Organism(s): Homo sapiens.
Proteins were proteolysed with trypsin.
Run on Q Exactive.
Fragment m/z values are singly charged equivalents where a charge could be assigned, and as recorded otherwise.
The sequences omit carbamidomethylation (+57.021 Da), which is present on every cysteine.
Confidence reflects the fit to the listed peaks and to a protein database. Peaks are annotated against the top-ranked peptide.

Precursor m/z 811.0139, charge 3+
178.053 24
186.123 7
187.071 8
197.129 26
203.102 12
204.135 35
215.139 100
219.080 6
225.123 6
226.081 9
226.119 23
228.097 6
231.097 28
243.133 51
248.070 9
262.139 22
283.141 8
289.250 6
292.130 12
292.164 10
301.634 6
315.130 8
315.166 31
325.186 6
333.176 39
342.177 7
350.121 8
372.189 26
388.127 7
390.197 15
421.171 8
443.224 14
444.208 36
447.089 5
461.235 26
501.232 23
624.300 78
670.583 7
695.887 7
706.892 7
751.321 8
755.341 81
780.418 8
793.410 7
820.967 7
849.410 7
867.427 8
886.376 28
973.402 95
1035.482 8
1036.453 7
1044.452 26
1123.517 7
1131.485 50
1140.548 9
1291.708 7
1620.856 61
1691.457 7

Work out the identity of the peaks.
{"y2+ +GK": 204.135, "y3+ +E": 333.176, "y4+ +Q": 461.235, "y5+ +Y": 624.300, "y6+ +M": 755.341, "y7+ +M": 886.376, "y8+ +S": 973.402, "y9+ +A": 1044.452, "y10+ +S": 1131.485, "b2+ +EL": 243.133, "b3+ +F": 390.197, "b7+": 867.427, "y2-H2O+": 186.123, "y3-H2O+": 315.166, "y4-H2O+": 443.224, "y4-NH3+": 444.208, "b2-H2O+": 225.123, "b3-H2O+": 372.189, "b7-H2O+": 849.410, "b9-H2O+": 1035.482, "b9-NH3+": 1036.453, "a2+": 215.139, "int(AD)": 187.071, "int(SM)": 219.080, "int(SC)": 248.070, "int(YQ)": 292.130, "int(YK)": 292.164, "int(QEG)": 315.130, "int(SMM)": 350.121, "int(YQE)": 421.171}

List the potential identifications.
ELFYKADGESCSASMMYQEGK
How sure: 99%

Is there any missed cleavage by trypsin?
Missed sites: 1, after K5.

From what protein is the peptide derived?
Antithrombin-III (SERPINC1, P01008), residues 269 to 289.

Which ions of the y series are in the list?
y2, y3, y4, y5, y6, y7, y8, y9 and y10.